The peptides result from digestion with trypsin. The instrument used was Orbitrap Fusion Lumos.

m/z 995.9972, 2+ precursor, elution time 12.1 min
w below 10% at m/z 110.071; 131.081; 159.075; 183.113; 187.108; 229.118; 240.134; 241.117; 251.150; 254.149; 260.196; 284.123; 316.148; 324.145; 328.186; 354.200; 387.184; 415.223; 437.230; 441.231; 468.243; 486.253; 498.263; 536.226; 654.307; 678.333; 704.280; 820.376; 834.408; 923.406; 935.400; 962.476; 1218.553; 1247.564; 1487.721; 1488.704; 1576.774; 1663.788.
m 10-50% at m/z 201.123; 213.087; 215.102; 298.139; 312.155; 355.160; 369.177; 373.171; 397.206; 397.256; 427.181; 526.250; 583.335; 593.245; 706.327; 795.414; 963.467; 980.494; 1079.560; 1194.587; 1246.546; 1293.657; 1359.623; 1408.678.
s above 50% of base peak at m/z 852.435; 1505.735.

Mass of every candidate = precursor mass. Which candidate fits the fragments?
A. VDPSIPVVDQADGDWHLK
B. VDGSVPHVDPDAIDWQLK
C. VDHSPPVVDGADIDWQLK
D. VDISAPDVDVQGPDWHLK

D, VDISAPDVDVQGPDWHLK.

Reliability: 99%
Marked peaks: 1505.735 -> y13 | 852.435 -> y7 | 427.181 -> int PDVD | 583.335 -> y4 | 1079.560 -> y9 | 963.467 -> y8-NH3 | 1194.587 -> y10 | 215.102 -> b2 | 213.087 -> int PD | 795.414 -> y6 | 397.256 -> y3 | 312.155 -> int PDV | 298.139 -> int DIS-H2O | 201.123 -> int IS | 526.250 -> int PDVDV | 397.206 -> b4-H2O | 980.494 -> y8 | 324.145 -> int WH | 328.186 -> b3 | 654.307 -> int PDVDVQ | 962.476 -> y8-H2O | 187.108 -> a2 | 1576.774 -> y14 | 251.150 -> int HL | 159.075 -> int SA | 316.148 -> int DIS | 260.196 -> y2 | 183.113 -> int IS-H2O | 229.118 -> int DI | 437.230 -> int WHL | 284.123 -> int APD | 468.243 -> b5-H2O | 1487.721 -> y13-H2O | 536.226 -> int PDWH | 110.071 -> H immonium | 486.253 -> b5 | 387.184 -> int DISA | 1488.704 -> y13-NH3 | 131.081 -> int SA-CO